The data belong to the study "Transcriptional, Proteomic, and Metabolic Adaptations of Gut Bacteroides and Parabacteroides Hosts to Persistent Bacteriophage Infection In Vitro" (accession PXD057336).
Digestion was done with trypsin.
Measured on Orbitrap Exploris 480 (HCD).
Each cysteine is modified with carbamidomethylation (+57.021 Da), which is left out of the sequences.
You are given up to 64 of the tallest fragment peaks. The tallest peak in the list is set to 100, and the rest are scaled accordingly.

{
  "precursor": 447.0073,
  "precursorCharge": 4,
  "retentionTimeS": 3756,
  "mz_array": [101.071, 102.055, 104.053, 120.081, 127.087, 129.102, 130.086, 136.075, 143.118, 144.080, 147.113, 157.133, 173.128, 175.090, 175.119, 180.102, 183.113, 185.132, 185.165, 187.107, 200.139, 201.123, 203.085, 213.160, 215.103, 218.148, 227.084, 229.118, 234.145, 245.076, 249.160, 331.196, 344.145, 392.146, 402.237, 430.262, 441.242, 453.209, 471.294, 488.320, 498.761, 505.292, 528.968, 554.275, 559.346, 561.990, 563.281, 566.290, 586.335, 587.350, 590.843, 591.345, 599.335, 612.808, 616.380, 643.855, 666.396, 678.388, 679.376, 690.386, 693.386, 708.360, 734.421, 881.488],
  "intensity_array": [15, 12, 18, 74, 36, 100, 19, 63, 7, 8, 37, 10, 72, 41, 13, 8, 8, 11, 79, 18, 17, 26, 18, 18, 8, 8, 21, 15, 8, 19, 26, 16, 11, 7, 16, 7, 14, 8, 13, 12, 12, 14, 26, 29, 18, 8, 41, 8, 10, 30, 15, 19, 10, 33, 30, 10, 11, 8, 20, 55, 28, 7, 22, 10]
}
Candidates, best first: {"TVAKVDEAAEALKQIAK": "99%"}
PTMs: none
Elemental formula: C78H137N21O26
Explained intensity: 30%
Bonds covered: 8 of 16
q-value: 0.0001
Precursor neutral mass: 1784.000 Da
Order not fixed by the main ion series: E7-I15
Annotated peaks:
101.071 → Q immonium
102.055 → E immonium
129.102 → y1-H2O
130.086 → y1-NH3
147.113 → y1
173.128 → a2
183.113 → b2-H2O
200.139 → y2-H2O
201.123 → b2
218.148 → y2
498.761 → b10-H2O++
505.292 → y14+++
528.968 → y15+++
561.990 → y16+++
586.335 → y11++
643.855 → y12++
693.386 → y13++
Probably mixed in: LVEDFFGKAPSK, charge 3, m/z 446.57; its peaks: b2 213.160, y2 234.145, y3 331.196, y4 402.237, y6 587.350, y7 734.421, y8 881.488